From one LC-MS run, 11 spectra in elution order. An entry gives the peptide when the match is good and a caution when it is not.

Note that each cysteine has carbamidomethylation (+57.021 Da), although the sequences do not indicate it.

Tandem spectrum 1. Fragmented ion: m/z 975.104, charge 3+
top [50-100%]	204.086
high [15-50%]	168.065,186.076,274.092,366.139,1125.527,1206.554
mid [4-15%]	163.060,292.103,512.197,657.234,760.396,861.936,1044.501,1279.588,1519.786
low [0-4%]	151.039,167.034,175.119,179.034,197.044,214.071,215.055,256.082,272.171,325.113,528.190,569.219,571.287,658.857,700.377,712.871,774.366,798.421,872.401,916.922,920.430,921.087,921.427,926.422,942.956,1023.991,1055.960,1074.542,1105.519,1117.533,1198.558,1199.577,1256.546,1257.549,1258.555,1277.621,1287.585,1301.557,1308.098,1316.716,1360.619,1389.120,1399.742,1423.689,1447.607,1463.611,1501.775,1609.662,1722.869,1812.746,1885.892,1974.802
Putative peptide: KLNYTLSQGHR plus an N-glycan near 1607 Da; its composition is open - fairly confident
Peak identities:
  168.065 ox HexNAc-2H2O
  175.119 y1
  186.076 ox HexNAc-H2O
  204.086 ox HexNAc
  366.139 ox HexHexNAc
  512.197 ox HexHexNAcFuc
  528.190 ox Hex2HexNAc
  658.857 Y0++
  760.396 Y1++
  798.421 y7
  861.936 Y2++
  942.956 Y3++
  1023.991 Y4++
  1316.716 Y0
  1519.786 Y1
  1722.869 Y2

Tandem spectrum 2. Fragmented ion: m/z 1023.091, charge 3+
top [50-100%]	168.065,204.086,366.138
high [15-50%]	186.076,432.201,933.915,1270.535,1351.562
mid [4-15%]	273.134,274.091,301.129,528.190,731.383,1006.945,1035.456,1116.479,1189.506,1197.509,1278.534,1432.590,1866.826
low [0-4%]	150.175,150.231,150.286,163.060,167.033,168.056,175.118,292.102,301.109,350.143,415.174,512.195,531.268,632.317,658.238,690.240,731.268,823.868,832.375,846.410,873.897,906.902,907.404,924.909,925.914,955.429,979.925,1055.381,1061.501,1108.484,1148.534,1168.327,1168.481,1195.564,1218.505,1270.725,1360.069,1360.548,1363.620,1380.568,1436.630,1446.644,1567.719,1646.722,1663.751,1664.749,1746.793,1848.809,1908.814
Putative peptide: HYTNSSQDVTVPCR plus an N-glycan near 1404 Da; its composition is open - fairly confident
Peak identities:
  168.065 ox HexNAc-2H2O
  175.118 y1
  186.076 ox HexNAc-H2O
  204.086 ox HexNAc
  273.134 a2
  301.129 b2
  366.138 ox HexHexNAc
  415.174 y3-NH3
  432.201 y3
  512.195 ox HexHexNAcFuc
  528.190 ox Hex2HexNAc
  531.268 y4
  632.317 y5
  731.383 y6
  832.375 Y0++
  846.410 y7
  933.915 Y1++
  1006.945 Y1+Fuc++
  1035.456 Y2++
  1061.501 y9
  1108.484 Y2+Fuc++
  1148.534 y10
  1197.509 Y4++
  1278.534 Y5++
  1363.620 y12
  1663.751 Y0
  1664.749 Y0 isotope
  1866.826 Y1

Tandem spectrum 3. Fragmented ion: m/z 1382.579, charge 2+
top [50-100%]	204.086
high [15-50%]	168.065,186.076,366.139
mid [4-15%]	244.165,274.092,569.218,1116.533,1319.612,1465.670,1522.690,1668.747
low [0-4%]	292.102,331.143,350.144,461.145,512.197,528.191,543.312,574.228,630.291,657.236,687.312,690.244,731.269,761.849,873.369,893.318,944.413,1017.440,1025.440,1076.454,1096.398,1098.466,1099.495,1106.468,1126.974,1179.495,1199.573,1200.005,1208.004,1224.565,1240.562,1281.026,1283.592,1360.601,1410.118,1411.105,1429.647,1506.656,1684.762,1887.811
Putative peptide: NECGILADPK carrying about 1648 Da of N-glycan of unsettled composition - fairly confident
Peak identities:
  168.065 ox HexNAc-2H2O
  186.076 ox HexNAc-H2O
  204.086 ox HexNAc
  244.165 y2
  331.143 internal-CGI
  366.139 ox HexHexNAc
  461.145 b4
  512.197 ox HexHexNAcFuc
  528.191 ox Hex2HexNAc
  543.312 y5
  574.228 b5
  687.312 b6
  761.849 Y2++
  873.369 b8
  1116.533 Y0
  1319.612 Y1
  1465.670 Y1+Fuc
  1522.690 Y2
  1668.747 Y2+Fuc

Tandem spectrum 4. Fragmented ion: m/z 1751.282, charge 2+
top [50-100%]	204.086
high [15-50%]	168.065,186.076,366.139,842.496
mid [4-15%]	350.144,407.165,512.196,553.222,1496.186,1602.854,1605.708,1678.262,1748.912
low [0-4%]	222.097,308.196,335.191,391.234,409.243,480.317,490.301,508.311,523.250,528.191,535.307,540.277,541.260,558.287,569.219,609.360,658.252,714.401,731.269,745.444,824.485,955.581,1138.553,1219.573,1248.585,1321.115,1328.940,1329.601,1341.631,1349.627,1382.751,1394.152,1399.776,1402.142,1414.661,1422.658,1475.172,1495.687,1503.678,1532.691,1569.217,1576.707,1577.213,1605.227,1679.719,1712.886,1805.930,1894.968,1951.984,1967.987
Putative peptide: ASNATLPPITVTSK carrying about 2102 Da of N-glycan of unsettled composition - fairly confident
Peak identities:
  168.065 ox HexNAc-2H2O
  186.076 ox HexNAc-H2O
  204.086 ox HexNAc
  308.196 internal-LPP
  335.191 y3
  366.139 ox HexHexNAc
  409.243 internal-TLPP
  508.311 internal-PPITV
  512.196 ox HexHexNAcFuc
  528.191 ox Hex2HexNAc
  535.307 y5
  540.277 b6-H2O
  541.260 b6-NH3
  558.287 b6
  609.360 internal-PPITVT
  745.444 y7
  824.485 y8-H2O
  842.496 y8
  955.581 y9
  1399.776 Y0
  1602.854 Y1
  1748.912 Y1+Fuc
  1805.930 Y2
  1951.984 Y2+Fuc
  1967.987 Y3

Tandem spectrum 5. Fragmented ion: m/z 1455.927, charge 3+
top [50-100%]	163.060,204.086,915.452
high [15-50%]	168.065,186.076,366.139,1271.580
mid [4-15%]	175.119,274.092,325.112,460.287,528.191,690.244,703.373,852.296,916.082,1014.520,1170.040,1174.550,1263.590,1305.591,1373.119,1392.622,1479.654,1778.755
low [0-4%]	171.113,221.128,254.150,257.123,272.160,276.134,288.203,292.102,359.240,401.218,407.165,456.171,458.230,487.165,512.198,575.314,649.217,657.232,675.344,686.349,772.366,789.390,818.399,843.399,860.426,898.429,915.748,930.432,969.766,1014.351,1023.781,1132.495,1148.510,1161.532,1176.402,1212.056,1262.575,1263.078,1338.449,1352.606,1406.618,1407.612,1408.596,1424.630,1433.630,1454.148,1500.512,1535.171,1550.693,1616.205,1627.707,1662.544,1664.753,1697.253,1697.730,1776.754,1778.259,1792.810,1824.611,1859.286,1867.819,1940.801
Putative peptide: GLTFQQNASSMCVPDQDTAIR plus an N-glycan near 2027 Da; its composition is open - fairly confident
Peak identities:
  168.065 ox HexNAc-2H2O
  171.113 b2
  175.119 y1
  186.076 ox HexNAc-H2O
  204.086 ox HexNAc
  254.150 b3-H2O
  257.123 internal-QQ
  272.160 b3
  276.134 internal-FQ
  288.203 y2
  359.240 y3
  366.139 ox HexHexNAc
  401.218 b4-H2O
  456.171 internal-PDQD
  458.230 y8++
  460.287 y4
  528.191 ox Hex2HexNAc
  575.314 y5
  675.344 b6
  686.349 y6-NH3
  703.373 y6
  772.366 b7-NH3
  789.390 b7
  818.399 y7
  843.399 b8-NH3
  860.426 b8
  898.429 y8-NH3
  915.452 y8
  915.748 Y2+++
  916.082 Y2+++ isotope
  930.432 b9-NH3
  969.766 Y3+++
  1014.520 y9
  1023.781 Y4+++
  1148.510 b11-NH3
  1170.040 Y0++
  1174.550 y10
  1271.580 Y1++
  1305.591 y11
  1373.119 Y2++
  1392.622 y12
  1406.618 b13-H2O
  1407.612 b13-NH3
  1424.630 b13
  1454.148 Y3++
  1479.654 y13
  1535.171 Y4++
  1550.693 y14
  1616.205 Y5++

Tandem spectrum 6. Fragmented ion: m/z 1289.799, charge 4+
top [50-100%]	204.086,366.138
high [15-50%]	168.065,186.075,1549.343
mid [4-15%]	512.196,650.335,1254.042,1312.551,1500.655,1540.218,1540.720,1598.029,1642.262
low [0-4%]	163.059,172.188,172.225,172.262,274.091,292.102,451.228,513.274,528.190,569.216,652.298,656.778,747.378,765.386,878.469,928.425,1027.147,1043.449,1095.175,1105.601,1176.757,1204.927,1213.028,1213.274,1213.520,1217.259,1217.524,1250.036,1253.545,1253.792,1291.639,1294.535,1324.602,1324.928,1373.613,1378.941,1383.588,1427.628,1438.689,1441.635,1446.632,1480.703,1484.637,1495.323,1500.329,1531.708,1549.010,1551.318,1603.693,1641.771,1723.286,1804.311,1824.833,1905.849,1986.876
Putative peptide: AEIHGGSLINLTWTAPGDDYDHGTAHK plus an N-glycan near 2280 Da; its composition is open - fairly confident
Peak identities:
  168.065 ox HexNAc-2H2O
  186.075 ox HexNAc-H2O
  204.086 ox HexNAc
  366.138 ox HexHexNAc
  451.228 b4
  512.196 ox HexHexNAcFuc
  513.274 y5
  528.190 ox Hex2HexNAc
  650.335 y6
  652.298 b7
  656.778 y12++
  765.386 b8
  878.469 b9
  928.425 y8
  1027.147 Y1+++
  1043.449 y9
  1105.601 b11
  1294.535 y12-H2O
  1312.551 y12
  1383.588 y13
  1438.689 Y0++
  1484.637 y14
  1540.218 Y1++
  1540.720 Y1++ isotope

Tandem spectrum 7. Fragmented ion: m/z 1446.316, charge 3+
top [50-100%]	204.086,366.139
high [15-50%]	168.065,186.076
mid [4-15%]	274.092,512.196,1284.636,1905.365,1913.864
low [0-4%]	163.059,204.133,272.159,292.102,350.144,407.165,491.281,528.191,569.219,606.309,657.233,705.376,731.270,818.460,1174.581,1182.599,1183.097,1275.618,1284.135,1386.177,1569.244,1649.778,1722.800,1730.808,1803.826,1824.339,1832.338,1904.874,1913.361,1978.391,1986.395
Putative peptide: GLTLQNSQWM[Oxidation]NGTVIVDSTVGK, glycosylated (about 1972 Da of glycan, composition uncertain), taking the precursor as the M+1 isotope peak - fairly confident
Peak identities:
  168.065 ox HexNAc-2H2O
  186.076 ox HexNAc-H2O
  204.086 ox HexNAc
  204.133 y2
  272.159 b3
  366.139 ox HexHexNAc
  491.281 y5
  512.196 ox HexHexNAcFuc
  528.191 ox Hex2HexNAc
  606.309 y6
  705.376 y7
  818.460 y8
  1182.599 Y0++
  1183.097 Y0++ isotope
  1284.135 Y1++
  1284.636 Y1++ isotope

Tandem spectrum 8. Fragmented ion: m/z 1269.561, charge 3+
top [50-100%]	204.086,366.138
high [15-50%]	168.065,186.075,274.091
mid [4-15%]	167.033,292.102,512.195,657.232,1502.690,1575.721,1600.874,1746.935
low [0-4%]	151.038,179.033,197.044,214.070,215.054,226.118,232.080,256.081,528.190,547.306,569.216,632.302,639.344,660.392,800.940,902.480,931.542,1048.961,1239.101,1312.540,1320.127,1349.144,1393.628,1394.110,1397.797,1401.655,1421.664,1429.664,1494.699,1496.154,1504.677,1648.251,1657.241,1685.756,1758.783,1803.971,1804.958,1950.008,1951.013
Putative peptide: VPGNVTAVLGETLK plus an N-glycan near 2409 Da; its composition is open - fairly confident
Peak identities:
  168.065 ox HexNAc-2H2O
  186.075 ox HexNAc-H2O
  204.086 ox HexNAc
  274.091 ox NeuAc-H2O
  292.102 ox NeuAc
  366.138 ox HexHexNAc
  512.195 ox HexHexNAcFuc
  528.190 ox Hex2HexNAc
  547.306 y5
  639.344 b7
  657.232 ox HexHexNAcNeuAc
  660.392 y6
  800.940 Y1++
  902.480 Y2++
  931.542 y9
  1397.797 Y0
  1600.874 Y1
  1746.935 Y1+Fuc
  1803.971 Y2
  1950.008 Y2+Fuc
  1951.013 Y2+Fuc isotope

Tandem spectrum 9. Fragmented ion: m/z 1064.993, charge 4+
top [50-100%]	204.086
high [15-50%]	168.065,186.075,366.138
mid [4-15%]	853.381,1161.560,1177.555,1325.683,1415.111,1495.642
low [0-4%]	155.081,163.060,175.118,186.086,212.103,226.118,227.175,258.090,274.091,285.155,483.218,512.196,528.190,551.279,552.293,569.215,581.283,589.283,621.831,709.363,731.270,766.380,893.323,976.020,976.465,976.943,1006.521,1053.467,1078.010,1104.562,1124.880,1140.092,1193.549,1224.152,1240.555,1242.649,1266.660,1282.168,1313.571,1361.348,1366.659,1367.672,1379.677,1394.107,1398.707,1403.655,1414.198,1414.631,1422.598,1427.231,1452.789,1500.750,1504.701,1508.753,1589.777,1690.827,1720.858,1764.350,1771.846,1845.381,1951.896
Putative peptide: unassigned

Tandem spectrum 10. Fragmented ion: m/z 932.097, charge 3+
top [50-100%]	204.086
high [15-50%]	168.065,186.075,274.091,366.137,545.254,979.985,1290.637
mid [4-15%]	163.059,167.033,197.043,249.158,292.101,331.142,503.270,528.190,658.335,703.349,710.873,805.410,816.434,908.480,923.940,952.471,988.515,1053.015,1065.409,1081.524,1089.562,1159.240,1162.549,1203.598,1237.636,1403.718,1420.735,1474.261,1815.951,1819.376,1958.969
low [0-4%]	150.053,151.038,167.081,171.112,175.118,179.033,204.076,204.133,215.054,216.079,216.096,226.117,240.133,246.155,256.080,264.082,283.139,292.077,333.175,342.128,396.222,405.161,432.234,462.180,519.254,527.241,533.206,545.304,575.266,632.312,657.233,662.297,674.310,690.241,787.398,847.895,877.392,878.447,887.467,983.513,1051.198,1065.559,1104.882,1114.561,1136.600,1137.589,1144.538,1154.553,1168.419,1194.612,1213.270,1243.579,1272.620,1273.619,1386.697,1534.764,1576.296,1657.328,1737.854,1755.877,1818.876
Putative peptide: YLGNATAIFFLPDEGK, glycosylated (about 1038 Da of glycan, composition uncertain) - fairly confident
Peak identities:
  168.065 ox HexNAc-2H2O
  171.112 internal-LG
  186.075 ox HexNAc-H2O
  204.086 ox HexNAc
  204.133 y2
  249.158 a2
  333.175 y3
  342.128 internal-PDE
  366.137 ox HexHexNAc
  519.254 b5
  527.241 y5-H2O
  528.190 ox Hex2HexNAc
  545.254 y5
  658.335 y6
  674.310 b7-NH3
  703.349 y13-NH3++
  787.398 b8-NH3
  805.410 y7
  878.447 Y0++
  952.471 y8
  979.985 Y1++
  1053.015 Y1+Fuc++
  1065.559 y9
  1081.524 b10-NH3
  1136.600 y10
  1154.553 Y2+Fuc++
  1162.549 Y3++
  1194.612 b11-NH3
  1237.636 y11
  1243.579 Y4++
  1534.764 b14-H2O
  1755.877 Y0
  1958.969 Y1

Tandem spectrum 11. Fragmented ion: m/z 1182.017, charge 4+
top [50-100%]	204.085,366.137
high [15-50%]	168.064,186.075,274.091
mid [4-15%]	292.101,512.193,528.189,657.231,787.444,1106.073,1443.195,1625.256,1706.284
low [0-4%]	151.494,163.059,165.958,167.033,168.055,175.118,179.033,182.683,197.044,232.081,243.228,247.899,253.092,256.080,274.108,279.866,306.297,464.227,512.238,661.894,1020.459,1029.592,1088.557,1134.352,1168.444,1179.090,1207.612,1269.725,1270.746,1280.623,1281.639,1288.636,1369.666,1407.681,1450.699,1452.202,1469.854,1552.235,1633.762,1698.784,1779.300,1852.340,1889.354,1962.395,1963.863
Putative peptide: DHN[Glycan:HexNAc5Hex6Fuc1NeuAc2]ATSILQQLPLLSAMR at M+1 - fairly confident
Calculated mass: 4723.0197 Da
Peak identities:
  168.064 ox HexNAc-2H2O
  175.118 y1
  186.075 ox HexNAc-H2O
  204.085 ox HexNAc
  253.092 b2
  274.091 ox NeuAc-H2O
  292.101 ox NeuAc
  366.137 ox HexHexNAc
  464.227 y4
  512.193 ox HexHexNAcFuc
  528.189 ox Hex2HexNAc
  657.231 ox HexHexNAcNeuAc
  787.444 y7
  1106.073 Y1++
  1179.090 Y1+Fuc++
  1207.612 Y2++
  1269.725 y11
  1288.636 Y3++
  1369.666 Y4++
  1469.854 y13

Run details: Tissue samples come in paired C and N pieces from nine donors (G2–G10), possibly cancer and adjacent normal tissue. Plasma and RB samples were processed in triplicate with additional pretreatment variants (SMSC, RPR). Cleavage enzyme: trypsin. Peptides were fragmented with HCD.